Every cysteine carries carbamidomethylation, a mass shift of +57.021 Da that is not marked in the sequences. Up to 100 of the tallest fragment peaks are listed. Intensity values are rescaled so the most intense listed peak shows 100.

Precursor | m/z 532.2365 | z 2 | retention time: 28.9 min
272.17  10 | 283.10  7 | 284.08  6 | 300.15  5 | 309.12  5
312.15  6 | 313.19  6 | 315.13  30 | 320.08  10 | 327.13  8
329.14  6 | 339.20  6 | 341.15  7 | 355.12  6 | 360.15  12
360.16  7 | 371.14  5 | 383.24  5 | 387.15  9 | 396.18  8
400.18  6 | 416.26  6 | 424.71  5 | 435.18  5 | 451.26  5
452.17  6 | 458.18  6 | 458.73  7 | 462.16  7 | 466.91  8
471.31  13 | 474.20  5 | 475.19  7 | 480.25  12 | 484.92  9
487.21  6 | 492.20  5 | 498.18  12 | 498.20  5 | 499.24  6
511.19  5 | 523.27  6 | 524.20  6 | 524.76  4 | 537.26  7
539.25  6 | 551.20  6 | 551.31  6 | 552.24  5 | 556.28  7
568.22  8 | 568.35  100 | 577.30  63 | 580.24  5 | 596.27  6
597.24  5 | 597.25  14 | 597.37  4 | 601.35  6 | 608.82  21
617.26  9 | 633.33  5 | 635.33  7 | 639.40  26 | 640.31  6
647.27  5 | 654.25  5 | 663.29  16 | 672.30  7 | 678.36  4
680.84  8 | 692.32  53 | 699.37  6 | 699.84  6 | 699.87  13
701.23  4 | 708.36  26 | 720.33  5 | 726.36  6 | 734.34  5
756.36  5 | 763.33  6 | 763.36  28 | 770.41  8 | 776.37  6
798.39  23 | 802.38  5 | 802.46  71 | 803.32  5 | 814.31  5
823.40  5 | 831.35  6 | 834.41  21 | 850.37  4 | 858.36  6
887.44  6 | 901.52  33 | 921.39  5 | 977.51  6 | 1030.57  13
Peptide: DNAADPFDAK
P(correct): 0.99
Chemical formula: C45H66N12O18 | Calculated monoisotopic mass: 1062.4618 Da | Mass error: -3.2 ppm | Share of listed intensity explained: 18% | Protein: Ankyrin (Fjoh_4067, A5FCJ6) | Position in protein: 377-386 | Neutral mass: 1062.458 Da | Residues whose order the peaks leave open: D1-N2, F7-K10
Peak identities: 283.10 b3-18 | 284.08 b3-17 | 355.12 b4-17 | 480.25 y4 | 577.30 y5 | 692.32 y6 | 763.36 y7 | 834.41 y8

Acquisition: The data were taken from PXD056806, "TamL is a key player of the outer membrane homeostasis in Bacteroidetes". The sample under study is from Flavobacterium johnsoniae. Conditions of this sample: medium: CYE medium. Proteins were digested with trypsin. Instrument = timsTOF Pro.